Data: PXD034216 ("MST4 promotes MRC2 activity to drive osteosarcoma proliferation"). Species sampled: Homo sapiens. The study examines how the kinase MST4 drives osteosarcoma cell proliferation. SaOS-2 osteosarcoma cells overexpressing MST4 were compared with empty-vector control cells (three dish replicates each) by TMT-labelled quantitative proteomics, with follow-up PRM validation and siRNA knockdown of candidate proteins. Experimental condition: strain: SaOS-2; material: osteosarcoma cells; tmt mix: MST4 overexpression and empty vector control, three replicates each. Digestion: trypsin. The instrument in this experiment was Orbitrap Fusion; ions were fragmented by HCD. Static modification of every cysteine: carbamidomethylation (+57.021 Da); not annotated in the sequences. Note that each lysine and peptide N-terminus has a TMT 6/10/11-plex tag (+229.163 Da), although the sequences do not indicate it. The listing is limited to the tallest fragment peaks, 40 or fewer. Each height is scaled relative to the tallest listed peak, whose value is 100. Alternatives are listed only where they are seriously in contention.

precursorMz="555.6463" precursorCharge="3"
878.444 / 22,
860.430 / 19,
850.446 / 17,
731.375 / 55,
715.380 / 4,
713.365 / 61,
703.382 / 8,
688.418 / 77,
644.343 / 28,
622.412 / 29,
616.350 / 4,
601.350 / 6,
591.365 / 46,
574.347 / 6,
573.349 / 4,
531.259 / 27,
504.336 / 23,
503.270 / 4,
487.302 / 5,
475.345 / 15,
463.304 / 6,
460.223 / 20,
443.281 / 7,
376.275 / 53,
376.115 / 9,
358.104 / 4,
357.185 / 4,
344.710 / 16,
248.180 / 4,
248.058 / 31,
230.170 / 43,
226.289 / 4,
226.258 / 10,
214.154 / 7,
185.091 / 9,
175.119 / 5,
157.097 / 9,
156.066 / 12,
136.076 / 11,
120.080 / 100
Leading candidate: DDALSFVPSQK, near certain
Calculated mass: 1663.9187 Da | Mass error: -1.0 ppm | Share of listed intensity explained: 79% | Backbone bonds with an ion: 9 of 10 | Protein match: A-kinase anchor protein 13 (AKAP13, Q12802) | Protein positions: 799-809 | Organism: Homo sapiens | Measured neutral mass: 1663.917 Da
What each peak is:
878.444 / 22 = b6,
860.430 / 19 = b6-H2O,
850.446 / 17 = a6,
731.375 / 55 = b5,
715.380 / 4 = none,
713.365 / 61 = b5-H2O,
703.382 / 8 = a5,
688.418 / 77 = y4,
644.343 / 28 = b4,
622.412 / 29 = none,
616.350 / 4 = a4,
601.350 / 6 = none,
591.365 / 46 = y3,
574.347 / 6 = none,
573.349 / 4 = y3-H2O,
531.259 / 27 = b3,
504.336 / 23 = y2,
503.270 / 4 = a3,
487.302 / 5 = y2-NH3,
475.345 / 15 = none,
463.304 / 6 = none,
460.223 / 20 = b2,
443.281 / 7 = none,
376.275 / 53 = y1,
376.115 / 9 = none,
358.104 / 4 = none,
357.185 / 4 = none,
344.710 / 16 = y4²⁺,
248.180 / 4 = none,
248.058 / 31 = none,
230.170 / 43 = whole tag,
226.289 / 4 = none,
226.258 / 10 = none,
214.154 / 7 = none,
185.091 / 9 = internal PS,
175.119 / 5 = none,
157.097 / 9 = internal PS-CO,
156.066 / 12 = none,
136.076 / 11 = none,
120.080 / 100 = Imm-F